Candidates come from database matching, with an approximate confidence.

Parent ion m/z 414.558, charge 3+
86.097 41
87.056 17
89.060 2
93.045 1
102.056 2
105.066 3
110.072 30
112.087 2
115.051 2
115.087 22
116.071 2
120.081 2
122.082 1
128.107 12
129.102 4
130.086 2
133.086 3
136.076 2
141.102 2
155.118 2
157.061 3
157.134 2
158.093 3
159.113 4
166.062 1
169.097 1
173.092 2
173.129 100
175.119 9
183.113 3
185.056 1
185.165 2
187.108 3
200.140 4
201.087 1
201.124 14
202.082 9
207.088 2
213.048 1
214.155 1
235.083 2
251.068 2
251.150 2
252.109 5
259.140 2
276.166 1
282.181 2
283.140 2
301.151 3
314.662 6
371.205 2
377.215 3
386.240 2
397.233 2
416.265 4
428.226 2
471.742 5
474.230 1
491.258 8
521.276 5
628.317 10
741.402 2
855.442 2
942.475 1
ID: SIVSNIHNTTR (99%)
Chemical formula: C51H88N18O18; Monoisotopic mass: 1240.6524 Da; Matched intensity: 76%; Cleavages seen: 9 of 10; Observed mass: 1240.652 Da; Order taken from the database: S1-I2
Interpreted peaks: a(2) = 173.13; immonium L/I = 86.10; immonium H = 110.07; immonium N = 87.06; b(2) = 201.12; y(5) = 628.32; y(1) = 175.12; int. SN = 202.08; y(4) = 491.26; y(5)^2+ = 314.66; y(8)^2+ = 471.74; y(9)^2+ = 521.28; int. HN = 252.11; int. VS-28 = 159.11; int. VSN = 301.15; y(3) = 377.22; y(1)-17 = 158.09; b(2)-18 = 183.11; int. VS = 187.11; y(7) = 855.44; immonium R-17 = 112.09; int. VSN-18 = 283.14; b(3)-18 = 282.18; int. IH = 251.15; y(7)^2+ = 428.23; y(6) = 741.40; y(6)^2+ = 371.21; y(2)-17 = 259.14; y(2) = 276.17; y(8) = 942.48; y(4)-17 = 474.23; int. VS-18 = 169.10

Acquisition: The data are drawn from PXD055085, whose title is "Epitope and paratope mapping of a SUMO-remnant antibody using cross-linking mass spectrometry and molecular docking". Sample conditions: material: purified SUMO-remnant antibody; dose: 1 µg antibody; extract: LysC digest. Tandem mass spectra were obtained by HCD.